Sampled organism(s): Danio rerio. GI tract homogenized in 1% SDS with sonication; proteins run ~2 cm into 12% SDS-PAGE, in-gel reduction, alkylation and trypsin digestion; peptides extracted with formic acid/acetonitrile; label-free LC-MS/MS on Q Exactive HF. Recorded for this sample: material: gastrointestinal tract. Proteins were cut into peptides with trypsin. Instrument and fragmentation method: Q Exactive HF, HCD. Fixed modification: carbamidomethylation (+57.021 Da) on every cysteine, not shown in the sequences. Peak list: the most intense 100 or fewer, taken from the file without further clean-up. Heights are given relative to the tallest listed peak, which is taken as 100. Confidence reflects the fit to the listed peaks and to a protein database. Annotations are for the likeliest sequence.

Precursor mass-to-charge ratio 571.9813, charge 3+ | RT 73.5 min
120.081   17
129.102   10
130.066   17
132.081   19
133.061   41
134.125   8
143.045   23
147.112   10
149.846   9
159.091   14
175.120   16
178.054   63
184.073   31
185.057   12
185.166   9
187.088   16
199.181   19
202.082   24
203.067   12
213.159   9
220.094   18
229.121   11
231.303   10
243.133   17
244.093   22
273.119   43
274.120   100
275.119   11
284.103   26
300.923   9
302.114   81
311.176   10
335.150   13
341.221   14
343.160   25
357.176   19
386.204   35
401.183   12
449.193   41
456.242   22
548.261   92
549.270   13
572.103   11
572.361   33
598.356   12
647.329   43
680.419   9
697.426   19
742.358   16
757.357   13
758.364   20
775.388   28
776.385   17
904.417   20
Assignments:
175.120: y1
335.150: y2
341.221: b3
357.176: int EQV
449.193: y3
456.242: int EQVV
548.261: y4
598.356: b6
647.329: y5
697.426: b7
758.364: y6-NH3
775.388: y6
776.385: y6 13C
Top candidate: QIVLSGVLEQVVNCR
Confidence: almost certain, 99%
Calculated mass: 1712.9243 Da
Precursor error: -1.3 ppm
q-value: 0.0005
Order not fixed by the main ion series: Q1-V3, L4-G6, L8-E9